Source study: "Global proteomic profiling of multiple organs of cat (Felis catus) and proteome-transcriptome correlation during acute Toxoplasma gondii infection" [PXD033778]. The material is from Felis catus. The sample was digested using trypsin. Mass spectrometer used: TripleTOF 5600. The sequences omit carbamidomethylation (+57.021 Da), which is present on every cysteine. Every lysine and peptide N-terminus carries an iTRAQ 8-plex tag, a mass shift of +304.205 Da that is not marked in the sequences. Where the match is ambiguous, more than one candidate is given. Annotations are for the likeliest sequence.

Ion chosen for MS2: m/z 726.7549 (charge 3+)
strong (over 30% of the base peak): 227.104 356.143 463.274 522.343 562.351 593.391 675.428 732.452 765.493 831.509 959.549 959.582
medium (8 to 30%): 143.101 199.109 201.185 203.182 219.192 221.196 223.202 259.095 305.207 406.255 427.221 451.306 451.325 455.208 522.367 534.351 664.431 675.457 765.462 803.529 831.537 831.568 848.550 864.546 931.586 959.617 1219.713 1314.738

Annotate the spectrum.
ion	m/z
b7	959.582
b5	732.452
b3	562.351
internal PEE	356.143
internal PE	227.104
b4	675.428
y3	593.391
b2	463.274
y1	451.325
b6	831.537
internal PE-CO	199.109
y4	664.431
a6	803.529
a3	534.351
y5	765.462
y6	864.546
b1	406.255
a7	931.586
b10	1314.738

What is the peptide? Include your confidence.
TGVIGVQPEEVTAAAK (99%)

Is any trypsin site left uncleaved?
None were missed.